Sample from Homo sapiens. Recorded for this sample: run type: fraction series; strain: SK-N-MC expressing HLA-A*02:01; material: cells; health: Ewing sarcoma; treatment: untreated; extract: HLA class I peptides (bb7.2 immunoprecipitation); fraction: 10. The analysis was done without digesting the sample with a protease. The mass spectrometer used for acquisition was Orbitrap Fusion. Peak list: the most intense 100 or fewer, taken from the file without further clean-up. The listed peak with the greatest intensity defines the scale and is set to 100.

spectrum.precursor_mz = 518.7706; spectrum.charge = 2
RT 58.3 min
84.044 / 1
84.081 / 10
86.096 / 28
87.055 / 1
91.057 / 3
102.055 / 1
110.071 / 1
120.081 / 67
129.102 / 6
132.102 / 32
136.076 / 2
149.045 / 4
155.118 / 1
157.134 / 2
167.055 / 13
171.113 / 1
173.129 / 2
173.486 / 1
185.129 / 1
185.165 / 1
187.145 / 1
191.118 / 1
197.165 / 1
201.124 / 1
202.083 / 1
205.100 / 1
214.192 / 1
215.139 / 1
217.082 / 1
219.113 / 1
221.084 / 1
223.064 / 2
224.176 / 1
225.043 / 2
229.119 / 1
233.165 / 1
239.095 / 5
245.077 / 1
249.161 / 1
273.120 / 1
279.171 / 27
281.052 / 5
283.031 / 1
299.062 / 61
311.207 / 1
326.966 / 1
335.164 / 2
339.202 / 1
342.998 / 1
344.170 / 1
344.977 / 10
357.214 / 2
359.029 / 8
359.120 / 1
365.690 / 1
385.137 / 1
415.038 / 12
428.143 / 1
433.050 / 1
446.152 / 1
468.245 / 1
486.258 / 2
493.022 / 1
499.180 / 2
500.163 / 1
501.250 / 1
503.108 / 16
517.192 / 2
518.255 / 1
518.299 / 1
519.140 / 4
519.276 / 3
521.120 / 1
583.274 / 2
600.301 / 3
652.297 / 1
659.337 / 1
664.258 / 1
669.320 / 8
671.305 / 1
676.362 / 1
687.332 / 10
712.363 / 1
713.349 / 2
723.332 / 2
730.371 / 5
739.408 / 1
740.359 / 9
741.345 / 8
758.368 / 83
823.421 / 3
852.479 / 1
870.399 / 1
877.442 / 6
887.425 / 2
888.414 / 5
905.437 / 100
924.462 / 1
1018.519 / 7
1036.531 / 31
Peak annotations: 84.044 imm(E-H2O), 84.081 imm(K-NH3), 86.096 imm(L/I), 87.055 imm(N), 102.055 imm(E), 120.081 imm(F), 132.102 y1, 191.118 int AF-CO, 201.124 int LD-CO, 202.083 int NS, 214.192 a2, 217.082 int DE-CO, 219.113 int AF, 224.176 b2-H2O, 229.119 int LD, 245.077 int DE, 273.120 int NSA, 279.171 y2, 335.164 b6-H2O²⁺, 339.202 b3-H2O, 344.170 b6²⁺, 357.214 b3, 359.120 int DEN, 446.152 int DENS, 468.245 b4-H2O, 486.258 b4, 583.274 b5-NH3, 600.301 b5, 659.337 a6, 669.320 b6-H2O, 687.332 b6, 730.371 a7, 740.359 b7-H2O, 741.345 b7-NH3, 758.368 b7, 877.442 a8, 887.425 b8-H2O, 888.414 b8-NH3, 905.437 b8, 1036.531 prec
Candidate peptides:
  KLDENSAFL: 0.99
Modified residues: none | Molecular formula: C46H73N11O16 | Intensity explained: 69% | Cleavages seen: 6 of 8 | Organism: Homo sapiens | Observed mass: 1035.527 Da | Order not shown by the fragments: K1-D3